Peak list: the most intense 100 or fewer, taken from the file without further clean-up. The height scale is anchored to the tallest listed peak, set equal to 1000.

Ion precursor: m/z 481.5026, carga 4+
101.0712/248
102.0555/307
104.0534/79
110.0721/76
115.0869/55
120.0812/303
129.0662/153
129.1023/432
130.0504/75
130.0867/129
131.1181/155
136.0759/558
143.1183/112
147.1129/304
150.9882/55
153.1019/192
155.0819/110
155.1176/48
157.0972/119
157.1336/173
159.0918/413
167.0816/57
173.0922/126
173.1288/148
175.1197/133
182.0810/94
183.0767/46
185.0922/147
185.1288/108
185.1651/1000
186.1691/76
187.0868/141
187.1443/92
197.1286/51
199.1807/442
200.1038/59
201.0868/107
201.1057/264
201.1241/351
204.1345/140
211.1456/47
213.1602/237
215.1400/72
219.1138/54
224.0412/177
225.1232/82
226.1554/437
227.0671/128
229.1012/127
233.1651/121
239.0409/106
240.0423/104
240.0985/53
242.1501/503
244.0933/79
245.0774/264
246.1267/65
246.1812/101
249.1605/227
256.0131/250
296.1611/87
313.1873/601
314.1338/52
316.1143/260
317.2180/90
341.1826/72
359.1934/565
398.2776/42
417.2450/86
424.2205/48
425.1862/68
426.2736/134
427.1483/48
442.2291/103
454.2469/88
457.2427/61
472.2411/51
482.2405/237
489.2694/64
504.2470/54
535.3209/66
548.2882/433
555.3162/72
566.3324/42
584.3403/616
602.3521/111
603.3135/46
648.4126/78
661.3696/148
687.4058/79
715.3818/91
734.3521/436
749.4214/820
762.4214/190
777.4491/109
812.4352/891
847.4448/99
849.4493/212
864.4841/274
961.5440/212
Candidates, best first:
- LQALEQAEDLPMPKPDK [very strong]
PTMs: none
Chemical formula: C84H139N21O28S
Calculated monoisotopic mass: 1921.9819 Da
Mass error: -0.3 ppm
Matched intensity: 31%
Bonds covered: 9 of 16
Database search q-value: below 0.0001
Source protein: Iron-sulfur cluster assembly protein SufD (sufD, O32165)
Taxon: Bacillus subtilis
Measured neutral mass: 1921.981 Da
Order taken from the database: L1-Q2, Q6-L10, P13-K14, P15-D16
Assigned peaks: 147.11 y1, 359.19 y3, 584.34 y5, 715.38 y6, 812.44 y7, 242.15 b2, 313.19 b3, 426.27 b4, 555.32 b5, 129.10 y1-H2O, 130.09 y1-NH3, 341.18 y3-H2O, 566.33 y5-H2O, 225.12 b2-NH3, 296.16 b3-NH3, 398.28 a4, 316.11 AED internal, 442.23 QALE internal, 454.25 PMPK internal, 101.07 immonium Q, 102.06 immonium E, 104.05 immonium M

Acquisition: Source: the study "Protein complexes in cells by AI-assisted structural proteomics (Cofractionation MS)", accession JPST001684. The sample is from Bacillus subtilis subsp. subtilis str. 168. Experimental condition: strain: 168. Digestion of the proteins employed trypsin. For these measurements the instrument was Q Exactive.